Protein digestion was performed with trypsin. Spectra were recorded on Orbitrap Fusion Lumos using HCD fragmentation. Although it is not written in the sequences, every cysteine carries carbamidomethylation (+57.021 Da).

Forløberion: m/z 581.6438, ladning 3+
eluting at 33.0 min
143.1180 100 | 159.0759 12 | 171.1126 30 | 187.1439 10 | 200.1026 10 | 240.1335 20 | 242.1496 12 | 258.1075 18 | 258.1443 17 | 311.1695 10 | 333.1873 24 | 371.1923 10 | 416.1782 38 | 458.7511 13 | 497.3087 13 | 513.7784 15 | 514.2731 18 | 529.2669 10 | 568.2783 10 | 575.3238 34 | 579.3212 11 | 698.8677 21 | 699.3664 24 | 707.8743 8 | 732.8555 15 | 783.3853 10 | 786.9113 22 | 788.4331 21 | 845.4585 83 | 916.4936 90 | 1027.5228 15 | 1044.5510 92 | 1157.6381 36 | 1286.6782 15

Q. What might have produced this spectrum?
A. {"GISAQEIQAGNVK[+114.0429]SAR": 0.99}

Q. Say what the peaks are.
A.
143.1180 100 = a(2) | 159.0759 12 = internal-SA | 171.1126 30 = b(2) | 187.1439 10 = unassigned | 200.1026 10 = internal-AQ | 240.1335 20 = b(3)-H2O | 242.1496 12 = internal-IQ | 258.1075 18 = internal-QE | 258.1443 17 = b(3) | 311.1695 10 = b(4)-H2O | 333.1873 24 = y(3) | 371.1923 10 = internal-QEI | 416.1782 38 = internal-SAQE | 458.7511 13 = y(8)^2 | 497.3087 13 = unassigned | 513.7784 15 = y(9)-H2O^2 | 514.2731 18 = unassigned | 529.2669 10 = unassigned | 568.2783 10 = unassigned | 575.3238 34 = y(4) | 579.3212 11 = y(10)^2 | 698.8677 21 = y(12)-H2O^2 | 699.3664 24 = b(7) | 707.8743 8 = y(12)^2 | 732.8555 15 = unassigned | 783.3853 10 = unassigned | 786.9113 22 = y(14)^2 | 788.4331 21 = y(6) | 845.4585 83 = y(7) | 916.4936 90 = y(8) | 1027.5228 15 = y(9)-NH3 | 1044.5510 92 = y(9) | 1157.6381 36 = y(10) | 1286.6782 15 = y(11)

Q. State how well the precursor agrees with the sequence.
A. Since the calculated m/z is 581.6430, the error works out to +1.4 ppm.